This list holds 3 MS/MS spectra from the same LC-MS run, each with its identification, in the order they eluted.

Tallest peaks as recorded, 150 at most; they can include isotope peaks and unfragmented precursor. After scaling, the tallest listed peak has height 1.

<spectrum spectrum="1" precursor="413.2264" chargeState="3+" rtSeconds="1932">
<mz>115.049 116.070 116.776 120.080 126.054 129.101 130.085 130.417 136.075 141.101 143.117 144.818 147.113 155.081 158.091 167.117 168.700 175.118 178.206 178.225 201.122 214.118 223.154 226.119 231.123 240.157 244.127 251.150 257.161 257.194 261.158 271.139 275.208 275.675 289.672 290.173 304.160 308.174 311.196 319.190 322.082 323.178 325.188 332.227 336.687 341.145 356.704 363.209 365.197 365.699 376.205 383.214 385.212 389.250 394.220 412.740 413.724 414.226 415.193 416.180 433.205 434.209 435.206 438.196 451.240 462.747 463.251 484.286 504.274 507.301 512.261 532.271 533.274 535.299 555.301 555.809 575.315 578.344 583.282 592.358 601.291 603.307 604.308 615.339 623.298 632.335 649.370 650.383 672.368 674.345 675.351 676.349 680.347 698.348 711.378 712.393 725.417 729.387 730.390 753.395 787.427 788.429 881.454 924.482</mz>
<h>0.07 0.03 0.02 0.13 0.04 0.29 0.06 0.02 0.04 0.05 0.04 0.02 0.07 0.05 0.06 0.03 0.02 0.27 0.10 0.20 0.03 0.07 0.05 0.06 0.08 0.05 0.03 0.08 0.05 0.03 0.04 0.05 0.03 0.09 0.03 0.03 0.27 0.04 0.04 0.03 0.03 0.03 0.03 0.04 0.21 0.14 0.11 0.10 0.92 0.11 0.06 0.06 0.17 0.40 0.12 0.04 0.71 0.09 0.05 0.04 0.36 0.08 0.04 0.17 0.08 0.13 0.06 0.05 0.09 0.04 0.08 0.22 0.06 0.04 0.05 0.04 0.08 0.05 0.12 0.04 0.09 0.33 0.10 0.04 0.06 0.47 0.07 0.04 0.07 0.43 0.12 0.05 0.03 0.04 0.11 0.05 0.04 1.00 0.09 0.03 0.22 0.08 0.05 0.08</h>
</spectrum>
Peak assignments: {"175.12": "y1", "304.16": "y2", "433.21": "y3", "532.27": "y4", "603.31": "y5", "674.35": "y6", "787.43": "y7", "394.22": "y7++", "924.48": "y8", "462.75": "y8++", "451.24": "b3", "158.09": "y1-NH3", "415.19": "y3-H2O", "416.18": "y3-NH3", "385.21": "y7-H2O++", "434.21": "y3 13C", "463.25": "y8++ 13C", "533.27": "y4 13C", "604.31": "y5 13C", "675.35": "y6 13C", "676.35": "y6 13C2", "788.43": "y7 13C"}
Candidate sequences:
1) AK(gg)HLAAVEER, 0.99
Chemical formula: C52H88N18O17 | Neutral mass: 1236.657 Da | Residues the ladder does not order: A1-K2

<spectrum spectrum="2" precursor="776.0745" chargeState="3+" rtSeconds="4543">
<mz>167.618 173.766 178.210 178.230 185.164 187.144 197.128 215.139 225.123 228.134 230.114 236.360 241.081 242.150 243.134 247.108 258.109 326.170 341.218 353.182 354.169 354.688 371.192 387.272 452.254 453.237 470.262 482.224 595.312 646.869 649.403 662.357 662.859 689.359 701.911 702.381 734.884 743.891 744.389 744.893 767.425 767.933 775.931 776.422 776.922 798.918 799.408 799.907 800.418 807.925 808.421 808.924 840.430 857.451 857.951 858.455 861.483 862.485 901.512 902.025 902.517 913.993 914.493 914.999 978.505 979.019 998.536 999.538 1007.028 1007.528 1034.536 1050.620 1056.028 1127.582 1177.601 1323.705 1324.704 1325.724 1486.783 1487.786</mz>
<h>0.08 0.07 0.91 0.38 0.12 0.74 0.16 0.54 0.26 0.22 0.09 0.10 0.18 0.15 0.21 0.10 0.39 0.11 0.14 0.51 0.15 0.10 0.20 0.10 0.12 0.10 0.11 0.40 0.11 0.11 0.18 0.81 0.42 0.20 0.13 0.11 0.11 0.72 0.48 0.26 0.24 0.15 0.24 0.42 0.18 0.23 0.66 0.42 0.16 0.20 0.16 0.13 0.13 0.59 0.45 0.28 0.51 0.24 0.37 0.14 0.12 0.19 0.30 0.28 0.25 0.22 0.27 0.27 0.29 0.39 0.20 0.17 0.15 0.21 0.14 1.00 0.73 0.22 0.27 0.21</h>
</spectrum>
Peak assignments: {"649.40": "y4", "861.48": "y6", "998.54": "y7", "1127.58": "y8", "1323.71": "y10", "662.36": "y10++", "743.89": "y11++", "857.45": "y13++", "913.99": "y14++", "243.13": "b2", "371.19": "b3", "734.88": "y11-H2O++", "798.92": "y12-H2O++", "799.41": "y12-NH3++", "225.12": "b2-H2O", "353.18": "b3-H2O", "354.17": "b3-NH3", "482.22": "b4-H2O", "595.31": "b5-H2O", "215.14": "a2", "197.13": "internal PV", "228.13": "internal VQ", "230.11": "internal QE-CO", "242.15": "internal LQ", "258.11": "internal QE", "326.17": "internal PVE", "341.22": "internal LVQ", "470.26": "internal QELV", "662.86": "y10++ 13C", "744.39": "y11++ 13C", "744.89": "y11++ 13C2", "799.91": "y12-NH3++ 13C", "857.95": "y13++ 13C", "858.46": "y13++ 13C2", "862.49": "y6 13C", "914.49": "y14++ 13C", "915.00": "y14++ 13C2", "999.54": "y7 13C", "1324.70": "y10 13C"}
Candidate sequences:
1) ELQELVQYPVEHPDK(gg)FLK, 0.90
2) ELQELVQYPVEHPDKFLK(gg), 0.05
Chemical formula: C107H164N26O32 | Protein's organism: Homo sapiens | Neutral mass: 2325.202 Da | Residues the ladder does not order: E1-L2, V6-Q7, P9-V10, P13-D14, K15-K18

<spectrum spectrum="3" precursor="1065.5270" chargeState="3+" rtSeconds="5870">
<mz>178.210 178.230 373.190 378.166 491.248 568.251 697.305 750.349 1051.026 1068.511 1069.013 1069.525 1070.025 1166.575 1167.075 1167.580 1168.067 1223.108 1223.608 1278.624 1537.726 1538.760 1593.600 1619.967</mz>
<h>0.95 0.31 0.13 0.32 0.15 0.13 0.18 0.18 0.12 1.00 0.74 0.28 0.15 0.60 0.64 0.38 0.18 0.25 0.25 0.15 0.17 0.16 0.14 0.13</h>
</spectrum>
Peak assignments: {"697.31": "y5", "1537.73": "y11", "1068.51": "y17++", "1166.58": "y19++", "1223.11": "y20++", "378.17": "b3", "491.25": "b4", "750.35": "b6", "1278.62": "y21-NH3++", "373.19": "internal IMQ", "1069.01": "y17++ 13C", "1167.08": "y19++ 13C", "1167.58": "y19++ 13C2", "1223.61": "y20++ 13C"}
Candidate sequences:
1) VDYIMQLPVPMDAALNK(gg)EELLEYEEK, 0.90
Chemical formula: C142H224N32O47S2 | Protein's organism: Homo sapiens | Neutral mass: 3193.559 Da | Residues the ladder does not order: V1-Y3, M5-Q6, P8-V9, P10-L15, N16-L21, E22-K26

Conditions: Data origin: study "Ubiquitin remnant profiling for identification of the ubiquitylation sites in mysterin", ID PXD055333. This sample is of Homo sapiens origin. The sample: strain: HEK293T; material: cells; genotype: mysterin RZ finger mutant (H4509A) overexpression; extract: K-ε-GG ubiquitin remnant peptide enrichment. Protein cleavage by trypsin. Which instrument and fragmentation? Orbitrap Fusion Lumos and HCD.